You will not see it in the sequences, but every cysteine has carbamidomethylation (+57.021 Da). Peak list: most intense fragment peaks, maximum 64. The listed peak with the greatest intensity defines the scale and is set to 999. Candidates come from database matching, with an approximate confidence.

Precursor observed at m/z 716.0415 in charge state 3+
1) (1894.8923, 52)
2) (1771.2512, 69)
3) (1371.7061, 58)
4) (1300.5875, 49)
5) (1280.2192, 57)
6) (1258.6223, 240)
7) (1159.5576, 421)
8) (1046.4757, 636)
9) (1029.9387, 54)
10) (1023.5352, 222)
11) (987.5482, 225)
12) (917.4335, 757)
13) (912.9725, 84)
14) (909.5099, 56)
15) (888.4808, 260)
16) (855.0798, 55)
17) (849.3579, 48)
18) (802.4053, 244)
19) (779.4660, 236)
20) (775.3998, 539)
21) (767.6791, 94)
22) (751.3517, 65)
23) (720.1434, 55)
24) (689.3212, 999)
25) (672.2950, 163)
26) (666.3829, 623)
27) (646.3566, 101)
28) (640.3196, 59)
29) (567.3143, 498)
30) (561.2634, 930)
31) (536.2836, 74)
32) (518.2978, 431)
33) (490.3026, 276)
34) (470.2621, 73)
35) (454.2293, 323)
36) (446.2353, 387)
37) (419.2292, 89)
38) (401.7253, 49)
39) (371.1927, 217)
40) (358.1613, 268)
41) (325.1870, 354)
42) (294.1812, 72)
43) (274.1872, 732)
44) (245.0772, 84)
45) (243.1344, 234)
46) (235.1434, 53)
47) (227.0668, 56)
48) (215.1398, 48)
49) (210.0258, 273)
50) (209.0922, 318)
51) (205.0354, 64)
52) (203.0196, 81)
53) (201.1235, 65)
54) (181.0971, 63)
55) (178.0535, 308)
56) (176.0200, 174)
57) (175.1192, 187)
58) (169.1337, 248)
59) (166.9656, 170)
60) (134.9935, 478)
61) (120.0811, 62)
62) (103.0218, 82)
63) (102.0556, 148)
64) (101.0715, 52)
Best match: (-17.03)-QPIPVQELVLEDLQDGDVR 99%
PTMs: cyclisation to pyroglutamate on the N-terminus | Chemical formula: C94H152N24O33 | Intensity explained: 77% | Cleavages seen: 16 of 18 | From protein: Neuroepithelial cell-transforming gene 1 protein (NET1, Q7Z628) | Residues: 429-447 | Species: Homo sapiens | Order not fixed by the main ion series: Q1-P2, G16-D17
Matched peaks:
101.0715: Q immonium
102.0556: E immonium
175.1192: y(1)
181.0971: a(2)
209.0922: b(2)
215.1398: internal-EL-CO
227.0668: internal-ED-H2O
243.1344: internal-EL
245.0772: internal-ED
274.1872: y(2)
294.1812: a(3)
325.1870: internal-PVQ
358.1613: internal-LED
371.1927: internal-QEL
419.2292: b(4)
446.2353: y(4)
454.2293: internal-PVQE
470.2621: internal-VQEL
490.3026: a(5)
518.2978: b(5)
561.2634: y(5)
567.3143: internal-PVQEL
646.3566: b(6)
666.3829: internal-PVQELV
672.2950: y(6)-NH3
689.3212: y(6)
775.3998: b(7)
802.4053: y(7)
888.4808: b(8)
912.9725: y(16)^2+
917.4335: y(8)
987.5482: b(9)
1046.4757: y(9)
1159.5576: y(10)
1258.6223: y(11)
1371.7061: y(12)

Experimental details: Sample from Homo sapiens. The digestion used trypsin. The experiment used HCD for fragmentation.